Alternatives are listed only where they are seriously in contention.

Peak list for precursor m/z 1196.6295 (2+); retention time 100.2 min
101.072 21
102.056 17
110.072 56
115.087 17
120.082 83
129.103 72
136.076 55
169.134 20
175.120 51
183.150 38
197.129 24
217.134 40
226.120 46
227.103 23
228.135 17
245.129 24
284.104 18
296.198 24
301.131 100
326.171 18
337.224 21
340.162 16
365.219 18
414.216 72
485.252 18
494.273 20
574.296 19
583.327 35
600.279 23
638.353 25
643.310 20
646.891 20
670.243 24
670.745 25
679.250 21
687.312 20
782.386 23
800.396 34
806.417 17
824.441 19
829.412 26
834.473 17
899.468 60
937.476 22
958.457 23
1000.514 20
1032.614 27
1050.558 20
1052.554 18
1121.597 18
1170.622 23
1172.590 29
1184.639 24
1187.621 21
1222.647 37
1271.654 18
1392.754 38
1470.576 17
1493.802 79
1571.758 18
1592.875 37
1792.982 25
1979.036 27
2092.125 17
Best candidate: YHLADSLVTGITALNSIEGVYR
Reliability: 99%
Elemental formula: C107H170N28O34; Calculated mass: 2391.2434 Da; Share of listed intensity explained: 50%; Backbone bonds with an ion: 14 of 21; Protein: Anaphase-promoting complex subunit 5 (ANAPC5, Q9UJX4); Observed mass: 2391.244 Da; Stretches of unproven order: Y1-H2, G10-I11, N15-E18, G19-Y21
Annotation:
ion	m/z
immonium E	102.056
immonium H	110.072
immonium Y	136.076
y(1)	175.120
LN internal	228.135
b(2)	301.131
b(3)	414.216
b(4)	485.252
y(4)	494.273
b(5)	600.279
b(6)	687.312
b(7)-H2O	782.386
b(7)	800.396
b(8)	899.468
y(8)	937.476
b(9)	1000.514
y(9)	1050.558
y(10)	1121.597
b(11)	1170.622
precursor-H2O²⁺	1187.621
y(11)	1222.647
y(13)	1392.754
y(14)	1493.802
y(15)	1592.875
y(17)	1792.982
y(19)	1979.036
y(20)	2092.125

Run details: Species: Homo sapiens. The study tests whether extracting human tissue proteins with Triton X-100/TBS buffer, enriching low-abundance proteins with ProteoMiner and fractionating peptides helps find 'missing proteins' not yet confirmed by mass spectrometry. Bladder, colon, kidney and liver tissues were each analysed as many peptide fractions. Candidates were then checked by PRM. Experimental condition: material: kidney tissue; method: LC-MS/MS, Q Exactive HF. The proteins had been digested by trypsin. Fragmentation was done with HCD.